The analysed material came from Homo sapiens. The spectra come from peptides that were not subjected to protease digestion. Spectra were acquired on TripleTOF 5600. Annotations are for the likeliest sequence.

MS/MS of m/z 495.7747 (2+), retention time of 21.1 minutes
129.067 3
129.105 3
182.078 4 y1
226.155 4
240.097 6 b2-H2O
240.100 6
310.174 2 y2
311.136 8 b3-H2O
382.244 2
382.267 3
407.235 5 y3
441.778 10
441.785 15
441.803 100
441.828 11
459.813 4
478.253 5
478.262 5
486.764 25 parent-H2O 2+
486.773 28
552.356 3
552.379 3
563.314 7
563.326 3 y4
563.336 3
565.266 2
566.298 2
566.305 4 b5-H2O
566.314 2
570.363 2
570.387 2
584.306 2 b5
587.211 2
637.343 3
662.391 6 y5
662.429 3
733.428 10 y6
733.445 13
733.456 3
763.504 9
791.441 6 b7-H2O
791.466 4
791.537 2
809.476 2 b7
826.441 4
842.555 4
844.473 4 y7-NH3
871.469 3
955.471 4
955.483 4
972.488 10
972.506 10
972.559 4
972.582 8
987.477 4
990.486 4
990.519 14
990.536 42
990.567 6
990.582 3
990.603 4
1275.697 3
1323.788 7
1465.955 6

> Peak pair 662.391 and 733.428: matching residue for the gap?
The distance between the peaks is 71.037, which fits the residue mass of alanine (A), 71.037.

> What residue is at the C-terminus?
Tyrosine, i.e. Y.

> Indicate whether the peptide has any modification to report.
None.

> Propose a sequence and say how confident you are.
EQAVRPKY
Confidence: secure, 99%

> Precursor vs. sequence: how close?
Theoretical m/z = 495.7720, thus error = +5.5 ppm.

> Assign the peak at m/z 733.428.
For m/z 733.428, the assignment is y6: the last 6 residues (AVRPKY), charge 1+.